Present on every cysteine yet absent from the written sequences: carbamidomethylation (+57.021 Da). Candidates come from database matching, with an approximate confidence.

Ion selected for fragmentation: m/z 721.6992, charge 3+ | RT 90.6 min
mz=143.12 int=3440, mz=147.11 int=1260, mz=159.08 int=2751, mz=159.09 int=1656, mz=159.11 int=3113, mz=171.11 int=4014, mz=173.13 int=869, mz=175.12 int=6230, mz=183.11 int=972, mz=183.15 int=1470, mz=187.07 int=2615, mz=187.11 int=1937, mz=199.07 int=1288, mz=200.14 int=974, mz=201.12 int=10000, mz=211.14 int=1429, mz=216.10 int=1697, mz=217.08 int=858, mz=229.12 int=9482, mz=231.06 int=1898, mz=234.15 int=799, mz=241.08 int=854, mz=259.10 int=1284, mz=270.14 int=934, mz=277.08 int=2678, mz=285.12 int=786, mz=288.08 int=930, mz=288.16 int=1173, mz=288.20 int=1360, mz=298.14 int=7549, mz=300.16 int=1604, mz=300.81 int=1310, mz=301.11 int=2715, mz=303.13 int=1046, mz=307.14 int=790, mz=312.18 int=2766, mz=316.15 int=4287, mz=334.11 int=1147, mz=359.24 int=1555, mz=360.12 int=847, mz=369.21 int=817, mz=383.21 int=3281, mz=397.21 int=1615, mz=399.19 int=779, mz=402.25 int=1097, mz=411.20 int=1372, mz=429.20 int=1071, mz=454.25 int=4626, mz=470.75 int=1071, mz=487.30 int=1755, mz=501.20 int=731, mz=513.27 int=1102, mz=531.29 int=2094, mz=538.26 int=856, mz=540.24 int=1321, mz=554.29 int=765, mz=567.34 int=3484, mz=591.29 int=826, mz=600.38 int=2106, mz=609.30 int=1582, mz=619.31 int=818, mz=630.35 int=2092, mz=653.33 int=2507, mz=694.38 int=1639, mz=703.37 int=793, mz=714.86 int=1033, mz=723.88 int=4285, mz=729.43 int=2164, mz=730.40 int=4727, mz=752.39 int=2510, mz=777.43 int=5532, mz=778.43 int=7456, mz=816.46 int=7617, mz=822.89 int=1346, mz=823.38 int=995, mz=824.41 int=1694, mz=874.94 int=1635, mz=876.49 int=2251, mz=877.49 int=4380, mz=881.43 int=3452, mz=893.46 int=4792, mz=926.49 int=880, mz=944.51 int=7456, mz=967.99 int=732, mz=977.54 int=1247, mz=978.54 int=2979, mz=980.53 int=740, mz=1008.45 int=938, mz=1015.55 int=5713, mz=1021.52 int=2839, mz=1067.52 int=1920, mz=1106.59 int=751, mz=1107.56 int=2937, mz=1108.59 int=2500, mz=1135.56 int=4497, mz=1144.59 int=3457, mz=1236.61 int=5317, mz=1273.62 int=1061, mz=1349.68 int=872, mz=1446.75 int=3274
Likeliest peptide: VESVTGGSPLTNQYYLAAHR
Probability correct: 99%
PTMs: none
Monoisotopic mass: 2162.0756 Da
Precursor mass error: +0.1 ppm
Explained intensity: 39%
Bonds covered: 16 of 19
Protein: All-trans-retinol 13,14-reductase (Retsat, Q8VHE9)
Position in protein: 511-530
Protein's organism: Rattus norvegicus
Order taken from the database: V1-E2, G6-S8
Identified fragments:
ion	m/z
y1+	175.12
a2+	201.12
int(TGG)	216.10
b2+	229.12
a3+	288.16
b3-H2O+	298.14
int(TGGS)	303.13
y2+	312.18
b3+	316.15
y3+	383.21
b4-H2O+	397.21
y4+	454.25
int(PLTNQ)	554.29
y5+	567.34
y12-H2O++	714.86
y12++	723.88
y6+	730.40
y15++	824.41
y16++	874.94
y7+	893.46
y18++	967.99
y8+	1021.52
y9+	1135.56
y10+	1236.61
y11+	1349.68
y12+	1446.75
Probably mixed in: GLEEAQSEIQALR, 2+, precursor 722.38. Ions: b2+ 171.11, y2+ 288.20, b3+ 300.16, y3+ 359.24, b4+ 429.20, y4+ 487.30, y5+ 600.38, y7+ 816.46, y8+ 944.51, y9+ 1015.55, y10+ 1144.59

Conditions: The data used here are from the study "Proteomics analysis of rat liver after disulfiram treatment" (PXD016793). The sample material stems from Rattus norvegicus. Enzyme used for proteolysis: trypsin. These are HCD spectra acquired on Q Exactive.